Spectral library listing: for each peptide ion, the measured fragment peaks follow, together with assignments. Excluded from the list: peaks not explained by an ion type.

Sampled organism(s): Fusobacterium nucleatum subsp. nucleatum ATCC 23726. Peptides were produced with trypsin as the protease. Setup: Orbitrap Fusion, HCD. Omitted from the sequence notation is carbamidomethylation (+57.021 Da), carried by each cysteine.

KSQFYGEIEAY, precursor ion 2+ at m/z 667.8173
120.080 / 6 <F immonium>
136.076 / 60 <Y immonium>
182.082 / 100 <y1>
253.120 / 49 <y2>
350.135 / 8 <internal YGE>
491.263 / 8 <b4>
711.349 / 11 <b6>
822.386 / 10 <b7-H2O>
840.395 / 57 <b7>
953.478 / 26 <b8>
1082.524 / 14 <b9>
Confidence in the match: near certain